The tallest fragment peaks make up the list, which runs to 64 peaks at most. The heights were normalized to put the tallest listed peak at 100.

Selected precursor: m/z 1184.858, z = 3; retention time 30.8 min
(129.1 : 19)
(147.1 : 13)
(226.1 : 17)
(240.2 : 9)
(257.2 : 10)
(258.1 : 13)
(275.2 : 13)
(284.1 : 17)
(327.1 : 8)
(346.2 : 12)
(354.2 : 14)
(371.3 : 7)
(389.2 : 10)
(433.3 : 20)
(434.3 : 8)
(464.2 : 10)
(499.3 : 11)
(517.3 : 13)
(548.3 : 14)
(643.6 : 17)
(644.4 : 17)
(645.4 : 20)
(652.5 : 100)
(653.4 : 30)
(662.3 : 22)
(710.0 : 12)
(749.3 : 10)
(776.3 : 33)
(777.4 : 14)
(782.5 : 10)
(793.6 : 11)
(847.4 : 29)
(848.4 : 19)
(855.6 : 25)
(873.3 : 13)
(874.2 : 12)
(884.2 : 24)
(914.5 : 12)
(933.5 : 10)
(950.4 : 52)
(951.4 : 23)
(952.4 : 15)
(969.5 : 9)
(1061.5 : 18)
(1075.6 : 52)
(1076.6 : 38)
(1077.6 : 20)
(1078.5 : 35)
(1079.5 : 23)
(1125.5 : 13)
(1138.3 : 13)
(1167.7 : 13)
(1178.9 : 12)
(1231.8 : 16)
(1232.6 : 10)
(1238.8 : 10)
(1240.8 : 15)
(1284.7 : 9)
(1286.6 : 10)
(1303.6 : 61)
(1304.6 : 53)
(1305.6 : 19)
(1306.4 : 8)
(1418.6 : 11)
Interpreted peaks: 147.1 = y1 +K, 275.2 = y2 +Q, 346.2 = y3 +A, 433.3 = y4 +S, 548.3 = y5 +D, 662.3 = y6 +N, 776.3 = y7 +N, 847.4 = y8 +A, 950.4 = y9 +C, 1078.5 = y10 +Q, 1303.6 = y12 +PQ, 652.5 = y12 2+, 1418.6 = y13 +D, 710.0 = y13 2+, 389.2 = b4, 517.3 = b5 +Q, 645.4 = b6 +K, 969.5 = b9 +PLN, 1284.7 = b12 +NNS, 793.6 = b15 2+ +EGD, 129.1 = y1-H2O, 257.2 = y2-H2O, 258.1 = y2-NH3, 1286.6 = y12-NH3, 284.1 = b3-H2O, 371.3 = b4-H2O, 499.3 = b5-H2O, 855.6 = b8 or y16 2+, 1178.9 = p-H2O 3+, 434.3 = y4 M+1, 777.4 = y7 M+1, 848.4 = y8 M+1, 951.4 = y9 M+1, 1079.5 = y10 M+1, 1304.6 = y12 M+1
Match: TSLSQKPLNNNSEGDAEGFGSDPQQCANNDSAQK at M+1
Confidence in the match: 0.80
Measured neutral mass: 3551.552 Da (M+1 peak)

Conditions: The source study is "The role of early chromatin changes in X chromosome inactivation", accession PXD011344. The material is from Mus musculus. Conditions of this sample: strain: TX1072 female embryonic stem cell line or derived clone; material: embryonic stem cell nuclear extract; extract: anti-FLAG immunoprecipitation, on-bead digest. enzyme=trypsin. Acquisition: HCD on Orbitrap Fusion. Fragment tolerance: 0.5 m/z.